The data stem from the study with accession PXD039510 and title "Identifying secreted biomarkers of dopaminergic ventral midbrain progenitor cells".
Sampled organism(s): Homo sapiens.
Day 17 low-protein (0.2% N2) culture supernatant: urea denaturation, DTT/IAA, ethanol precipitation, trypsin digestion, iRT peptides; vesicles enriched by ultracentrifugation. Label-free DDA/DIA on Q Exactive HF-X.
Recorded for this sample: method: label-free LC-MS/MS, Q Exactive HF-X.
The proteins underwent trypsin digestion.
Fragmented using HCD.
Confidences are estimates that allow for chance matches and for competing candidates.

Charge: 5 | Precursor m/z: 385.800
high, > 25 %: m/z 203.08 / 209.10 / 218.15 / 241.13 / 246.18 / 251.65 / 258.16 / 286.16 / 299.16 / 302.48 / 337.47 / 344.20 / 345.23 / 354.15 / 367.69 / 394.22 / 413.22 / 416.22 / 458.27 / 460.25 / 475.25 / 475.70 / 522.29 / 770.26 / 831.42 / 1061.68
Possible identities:
1. DAGTELTGHLVPHHDGLR (0.90)
PTMs: none
Chemical formula: C82H129N27O27
Calculated mass: 1923.9551 Da
Matched intensity: 33%
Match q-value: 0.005
Taxon: Homo sapiens
Labelled peaks: 299.16 (y5^2) | 345.23 (y3) | 367.69 (y6^2) | 394.22 (y10^3) | 413.22 (y11^3) | 416.22 (y7^2) | 460.25 (y4) | 522.29 (y9^2) | 831.42 (y7)